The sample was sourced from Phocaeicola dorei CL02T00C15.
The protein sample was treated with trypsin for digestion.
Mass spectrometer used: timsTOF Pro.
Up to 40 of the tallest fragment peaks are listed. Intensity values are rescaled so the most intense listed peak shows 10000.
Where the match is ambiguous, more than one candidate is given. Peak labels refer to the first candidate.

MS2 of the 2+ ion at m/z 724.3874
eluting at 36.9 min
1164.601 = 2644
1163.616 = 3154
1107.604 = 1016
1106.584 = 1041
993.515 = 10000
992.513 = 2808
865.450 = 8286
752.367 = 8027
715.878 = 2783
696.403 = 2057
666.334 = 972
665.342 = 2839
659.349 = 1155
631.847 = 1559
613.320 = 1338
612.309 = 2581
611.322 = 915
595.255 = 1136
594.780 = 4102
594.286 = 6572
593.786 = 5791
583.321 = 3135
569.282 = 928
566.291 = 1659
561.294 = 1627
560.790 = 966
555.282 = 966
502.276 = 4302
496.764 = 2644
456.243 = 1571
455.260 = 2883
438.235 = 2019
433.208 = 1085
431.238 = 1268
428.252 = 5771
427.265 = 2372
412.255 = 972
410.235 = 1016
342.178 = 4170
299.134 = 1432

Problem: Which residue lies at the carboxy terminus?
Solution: R (arginine).

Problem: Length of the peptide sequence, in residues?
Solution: It has 13 residues.

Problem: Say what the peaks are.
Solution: y3 431.238; y4 502.276; y5 665.342; y6 752.367; y7 865.450; y8 993.515; y9 1106.584; y10 1163.616; y11(2+) 631.847; b4 342.178; b5 455.260; b6 583.321; b7 696.403; b5-NH3 438.235; b6-NH3 566.291; a5 427.265; precursor-NH3(2+) 715.878; GIQL internal 412.255

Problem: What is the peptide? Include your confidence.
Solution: ANVGIQLSYAQQR
Match probability: 99%